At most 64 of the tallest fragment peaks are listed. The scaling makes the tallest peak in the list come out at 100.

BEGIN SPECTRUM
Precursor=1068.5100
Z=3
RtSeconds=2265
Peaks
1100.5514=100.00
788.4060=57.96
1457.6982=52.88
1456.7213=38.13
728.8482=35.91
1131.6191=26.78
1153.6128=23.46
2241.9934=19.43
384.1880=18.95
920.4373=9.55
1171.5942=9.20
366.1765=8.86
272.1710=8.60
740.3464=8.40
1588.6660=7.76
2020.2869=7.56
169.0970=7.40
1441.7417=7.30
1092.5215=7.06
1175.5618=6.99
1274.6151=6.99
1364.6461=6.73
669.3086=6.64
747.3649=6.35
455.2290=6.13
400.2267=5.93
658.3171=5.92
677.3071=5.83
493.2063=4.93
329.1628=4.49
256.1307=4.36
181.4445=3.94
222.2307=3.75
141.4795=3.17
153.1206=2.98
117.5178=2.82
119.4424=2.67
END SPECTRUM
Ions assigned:
y2: 272.1710
y3: 400.2267
y7: 788.4060
y10: 1100.5514
y11: 1171.5942
y14: 1456.7213
y14^2+: 728.8482
y18^2+: 920.4373
b13: 1364.6461
b4-H2O: 384.1880
internal AP: 169.0970
internal PAS: 256.1307
Interpretation: TAQTSQPTN(+0.98)YTVAPASQPGMAPSQPGAYQPR, outside chance, 25% / TAQTSQ(+0.98)PTNYTVAPASQPGMAPSQPGAYQPR, outside chance, 15% / TAQTSQPTNYTVAPASQPGMAPSQPGAYQPR isolated at M+1, outside chance, 15% / other, uncertain, 45%

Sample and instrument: organism=Homo sapiens. Precursor fragmentation: HCD.